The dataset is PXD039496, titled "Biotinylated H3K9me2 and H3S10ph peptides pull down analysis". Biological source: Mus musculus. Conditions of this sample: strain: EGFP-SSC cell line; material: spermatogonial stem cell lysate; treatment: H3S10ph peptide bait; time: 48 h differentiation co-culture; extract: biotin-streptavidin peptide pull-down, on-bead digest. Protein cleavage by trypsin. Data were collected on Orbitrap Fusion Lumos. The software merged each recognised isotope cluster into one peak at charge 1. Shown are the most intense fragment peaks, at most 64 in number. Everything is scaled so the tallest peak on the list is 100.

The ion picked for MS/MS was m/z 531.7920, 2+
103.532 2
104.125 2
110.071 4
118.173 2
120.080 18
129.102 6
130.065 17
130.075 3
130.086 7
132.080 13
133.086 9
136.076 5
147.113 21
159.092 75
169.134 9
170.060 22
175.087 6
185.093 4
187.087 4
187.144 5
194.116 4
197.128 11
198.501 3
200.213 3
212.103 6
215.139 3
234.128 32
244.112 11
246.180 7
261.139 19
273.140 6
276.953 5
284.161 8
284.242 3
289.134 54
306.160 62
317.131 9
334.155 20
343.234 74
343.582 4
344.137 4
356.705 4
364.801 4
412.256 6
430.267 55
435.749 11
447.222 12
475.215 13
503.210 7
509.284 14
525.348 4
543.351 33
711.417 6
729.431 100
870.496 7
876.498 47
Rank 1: WFWLSPVK
Assignment confidence: 99%
Modifications: none; Molecular formula: C56H75N11O10; Calculated mass: 1061.5698 Da; Precursor mass error: -0.4 ppm; Matched intensity: 63%; Cleavages seen: 7 of 7; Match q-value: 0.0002; Protein: HEAT repeat-containing protein 1 (Heatr1, G3X9B1); Position in protein: 160-167; Measured neutral mass: 1061.569 Da; Residues whose order the peaks leave open: none
Peak labels:
103.532 2 ?
104.125 2 ?
110.071 4 ?
118.173 2 ?
120.080 18 imm(F)
129.102 6 y_1-H2O
130.065 17 ?
130.075 3 ?
130.086 7 y_1-NH3
132.080 13 ?
133.086 9 ?
136.076 5 ?
147.113 21 y_1
159.092 75 imm(W)
169.134 9 internal PV-CO
170.060 22 ?
175.087 6 ?
185.093 4 internal SP
187.087 4 ?
187.144 5 ?
194.116 4 ?
197.128 11 internal PV
198.501 3 ?
200.213 3 ?
212.103 6 ?
215.139 3 ?
234.128 32 ?
244.112 11 ?
246.180 7 y_2
261.139 19 ?
273.140 6 ?
276.953 5 ?
284.161 8 internal SPV
284.242 3 ?
289.134 54 ?
306.160 62 a_2
317.131 9 ?
334.155 20 b_2
343.234 74 y_3
343.582 4 ?
344.137 4 ?
356.705 4 y_6-NH3^2
364.801 4 ?
412.256 6 y_4-H2O
430.267 55 y_4
435.749 11 ?
447.222 12 ?
475.215 13 ?
503.210 7 ?
509.284 14 ?
525.348 4 ?
543.351 33 y_5
711.417 6 y_6-H2O
729.431 100 y_6
870.496 7 ?
876.498 47 y_7